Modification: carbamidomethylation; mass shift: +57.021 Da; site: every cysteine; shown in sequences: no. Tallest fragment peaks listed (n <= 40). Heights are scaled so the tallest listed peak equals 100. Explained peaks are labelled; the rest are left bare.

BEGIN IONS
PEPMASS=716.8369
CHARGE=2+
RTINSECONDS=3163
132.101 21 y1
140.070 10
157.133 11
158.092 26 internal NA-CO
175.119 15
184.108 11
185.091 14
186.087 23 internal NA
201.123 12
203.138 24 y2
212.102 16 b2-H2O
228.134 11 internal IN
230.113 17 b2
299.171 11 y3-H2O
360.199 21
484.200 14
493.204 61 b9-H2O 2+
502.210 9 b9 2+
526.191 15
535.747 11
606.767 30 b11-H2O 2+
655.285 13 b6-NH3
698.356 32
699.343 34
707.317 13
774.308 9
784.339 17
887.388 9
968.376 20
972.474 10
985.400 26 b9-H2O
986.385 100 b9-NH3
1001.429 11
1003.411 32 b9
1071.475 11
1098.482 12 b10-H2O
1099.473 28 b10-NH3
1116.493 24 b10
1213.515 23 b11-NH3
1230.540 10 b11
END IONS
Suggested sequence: QTFTGHESDINAI
P(correct): 0.90
Not ruled out: none
Chemical formula: C61H93N17O23
Calculated monoisotopic mass: 1431.6630 Da
Precursor error: -2.6 ppm
Cleavages seen: 5 of 12
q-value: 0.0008
Precursor neutral mass: 1431.659 Da

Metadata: Taxon: Homo sapiens. Experimental condition: material: retinal pigment epithelium, organelle-enriched fraction; clinical group: early AMD (Minnesota Grading System stage 2). Enzymatic digestion was performed using trypsin. Measurements were performed with Orbitrap Fusion Lumos as the instrument.